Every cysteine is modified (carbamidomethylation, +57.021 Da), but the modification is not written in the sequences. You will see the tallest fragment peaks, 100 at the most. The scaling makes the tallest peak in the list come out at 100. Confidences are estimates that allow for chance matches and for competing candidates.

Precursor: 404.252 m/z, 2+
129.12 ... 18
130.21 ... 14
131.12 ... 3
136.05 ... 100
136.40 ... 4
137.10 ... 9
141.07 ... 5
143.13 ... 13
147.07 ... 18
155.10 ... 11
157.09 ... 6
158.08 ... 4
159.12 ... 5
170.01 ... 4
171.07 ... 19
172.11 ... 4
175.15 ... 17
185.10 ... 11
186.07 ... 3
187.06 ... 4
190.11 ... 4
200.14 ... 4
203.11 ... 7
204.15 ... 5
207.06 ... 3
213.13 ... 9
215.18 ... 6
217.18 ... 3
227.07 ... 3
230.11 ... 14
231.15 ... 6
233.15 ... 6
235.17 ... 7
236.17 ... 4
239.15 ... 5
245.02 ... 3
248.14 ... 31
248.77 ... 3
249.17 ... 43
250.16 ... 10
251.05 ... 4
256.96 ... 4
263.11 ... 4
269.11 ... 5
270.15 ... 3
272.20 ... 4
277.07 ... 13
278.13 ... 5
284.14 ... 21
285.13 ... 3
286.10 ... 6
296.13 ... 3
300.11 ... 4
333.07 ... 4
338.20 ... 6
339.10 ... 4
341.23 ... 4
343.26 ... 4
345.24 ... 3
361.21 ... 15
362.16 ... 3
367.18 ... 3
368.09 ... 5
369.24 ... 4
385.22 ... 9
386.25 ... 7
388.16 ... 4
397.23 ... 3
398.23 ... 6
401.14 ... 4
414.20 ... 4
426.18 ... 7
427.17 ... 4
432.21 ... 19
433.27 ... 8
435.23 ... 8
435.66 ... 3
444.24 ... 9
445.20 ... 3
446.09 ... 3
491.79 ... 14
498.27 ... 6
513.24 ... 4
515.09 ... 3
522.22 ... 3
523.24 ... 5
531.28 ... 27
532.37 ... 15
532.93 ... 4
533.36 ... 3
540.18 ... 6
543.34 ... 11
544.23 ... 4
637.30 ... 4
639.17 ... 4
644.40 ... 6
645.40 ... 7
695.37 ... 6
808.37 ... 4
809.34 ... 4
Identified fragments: 147.07 y1, 248.14 y2, 361.21 y3, 432.21 y4, 531.28 y5, 644.40 y6, 277.07 b2, 129.12 y1-H2O, 230.11 y2-H2O, 414.20 y4-H2O, 249.17 a2, 362.16 y3 iso1
Match: YLVALTK
Match probability: 99%
Modifications: none | Elemental formula: C39H66N8O10 | Calculated mass: 806.4902 Da | Backbone bonds with an ion: 6 of 6 | Source protein: Circadian clock oscillator protein KaiA (Tery_3803, Q10Y26) | Neutral mass: 806.489 Da | Order taken from the database: none

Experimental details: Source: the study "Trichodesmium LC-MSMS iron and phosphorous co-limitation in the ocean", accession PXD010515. Organism: Trichodesmium erythraeum IMS101. Sample details: strain: IMS101. The sample was digested using trypsin. The experiment used Orbitrap Fusion as its mass spectrometer. Fragment masses are of low resolution, good to about 0.5 m/z.